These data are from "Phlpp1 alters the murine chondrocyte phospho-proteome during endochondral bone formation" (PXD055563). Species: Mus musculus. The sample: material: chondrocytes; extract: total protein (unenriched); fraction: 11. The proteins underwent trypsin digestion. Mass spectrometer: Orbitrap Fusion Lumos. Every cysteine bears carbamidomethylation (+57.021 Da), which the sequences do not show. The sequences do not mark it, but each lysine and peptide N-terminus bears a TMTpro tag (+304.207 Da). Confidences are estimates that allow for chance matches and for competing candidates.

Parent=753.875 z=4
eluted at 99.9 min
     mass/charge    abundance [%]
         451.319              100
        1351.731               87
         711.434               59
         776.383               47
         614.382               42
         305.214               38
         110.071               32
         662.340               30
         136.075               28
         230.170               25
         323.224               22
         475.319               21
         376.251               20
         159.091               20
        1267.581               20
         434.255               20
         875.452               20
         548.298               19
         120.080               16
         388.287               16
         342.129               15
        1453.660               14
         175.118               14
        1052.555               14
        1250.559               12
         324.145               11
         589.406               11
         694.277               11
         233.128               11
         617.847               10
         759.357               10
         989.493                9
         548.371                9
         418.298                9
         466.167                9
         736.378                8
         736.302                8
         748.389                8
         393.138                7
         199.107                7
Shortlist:
  ENNNVNYDWIHWAPEDPYK: 0.99
Modifications: only the fixed ones | Molecular formula: C126[13C]14H196N30[15N]4O40 | Neutral mass: 3011.471 Da
Fragment ions: 451.319: y1 +K | 614.382: y2 +Y | 711.434: y3 +P | 1052.555: y6 +PED | 434.255: b1 +E | 548.298: b2 +N | 662.340: b3 +N | 776.383: b4 +N | 875.452: b5 +V | 989.493: b6 +N | 1267.581: b8 +YD | 1453.660: b9 +W | 759.357: b4-17 | 1250.559: b8-17 | 748.389: a4 | 324.145: int(HW) | 342.129: int(PED) | 393.138: int(NYD) | 110.071: immonium H | 136.075: immonium Y | 159.091: immonium W | 305.214: tag ion